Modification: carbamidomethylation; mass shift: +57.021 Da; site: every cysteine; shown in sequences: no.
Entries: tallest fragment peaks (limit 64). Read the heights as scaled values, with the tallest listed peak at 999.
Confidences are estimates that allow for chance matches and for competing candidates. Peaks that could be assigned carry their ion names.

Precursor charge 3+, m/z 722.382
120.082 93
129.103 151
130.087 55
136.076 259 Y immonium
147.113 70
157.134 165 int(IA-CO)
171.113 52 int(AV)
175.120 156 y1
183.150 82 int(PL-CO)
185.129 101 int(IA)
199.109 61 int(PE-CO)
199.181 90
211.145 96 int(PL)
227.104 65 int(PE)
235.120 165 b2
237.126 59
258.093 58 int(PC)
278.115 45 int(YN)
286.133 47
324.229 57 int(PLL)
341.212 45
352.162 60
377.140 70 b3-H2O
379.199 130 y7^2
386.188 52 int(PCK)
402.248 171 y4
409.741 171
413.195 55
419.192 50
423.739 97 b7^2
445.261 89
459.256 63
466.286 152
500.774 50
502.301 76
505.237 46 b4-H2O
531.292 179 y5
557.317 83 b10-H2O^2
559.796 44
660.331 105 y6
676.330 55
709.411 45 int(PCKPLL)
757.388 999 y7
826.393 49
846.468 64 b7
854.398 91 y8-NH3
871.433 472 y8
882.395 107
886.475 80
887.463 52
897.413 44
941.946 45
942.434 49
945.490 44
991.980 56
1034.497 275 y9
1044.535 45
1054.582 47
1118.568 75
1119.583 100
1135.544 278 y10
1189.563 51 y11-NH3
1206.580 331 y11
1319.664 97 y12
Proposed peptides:
1. HPCKPLLIATYNPEEGAVR 99%
PTMs: only the fixed ones | Matched intensity: 69%

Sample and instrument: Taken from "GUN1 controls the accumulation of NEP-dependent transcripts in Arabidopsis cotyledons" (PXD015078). The material is from Arabidopsis thaliana. Recorded for this sample: strain: Col-0; genotype: wild type; material: seedlings (cotyledons); treatment: none (no lincomycin); time: 6 days after sowing; extract: soluble protein fraction. The enzyme used for digestion was trypsin. Instrument of acquisition: Q Exactive.